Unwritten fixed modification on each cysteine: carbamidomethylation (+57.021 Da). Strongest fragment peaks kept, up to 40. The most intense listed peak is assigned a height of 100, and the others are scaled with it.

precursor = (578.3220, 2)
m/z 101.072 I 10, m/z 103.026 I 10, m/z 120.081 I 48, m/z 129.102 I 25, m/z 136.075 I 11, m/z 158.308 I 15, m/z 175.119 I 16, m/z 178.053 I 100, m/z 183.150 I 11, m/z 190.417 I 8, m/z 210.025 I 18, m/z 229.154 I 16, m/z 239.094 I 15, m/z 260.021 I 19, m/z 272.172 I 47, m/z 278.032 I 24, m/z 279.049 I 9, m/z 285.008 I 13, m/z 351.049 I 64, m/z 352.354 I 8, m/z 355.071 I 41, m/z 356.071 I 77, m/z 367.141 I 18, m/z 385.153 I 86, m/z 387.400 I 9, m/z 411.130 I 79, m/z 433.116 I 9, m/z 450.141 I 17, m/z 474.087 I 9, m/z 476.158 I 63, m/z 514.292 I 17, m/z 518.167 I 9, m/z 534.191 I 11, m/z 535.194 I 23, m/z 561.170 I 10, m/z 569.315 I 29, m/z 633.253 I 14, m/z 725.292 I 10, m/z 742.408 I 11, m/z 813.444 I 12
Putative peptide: QTLAEVIEPR (0.90)
Chemical formula: C50H86N14O17
Calculated monoisotopic mass: 1154.6295 Da
Mass error: -0.1 ppm
Explained intensity: 14%
Bond coverage: 5 of 9
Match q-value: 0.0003
Protein's organism: Escherichia coli
Measured neutral mass: 1154.629 Da
Annotated peaks: 272.172 (y2), 569.315 (precursor-H2O(2+)), 514.292 (y4), 175.119 (y1), 813.444 (y7), 742.408 (y6), 101.072 (a1)

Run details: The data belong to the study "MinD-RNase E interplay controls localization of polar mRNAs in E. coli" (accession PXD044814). The sample was taken from Escherichia coli. The enzyme used for digestion was trypsin. Tandem mass spectra were obtained on Q Exactive Plus. Charge deconvolution was applied to those fragments whose charge was readable.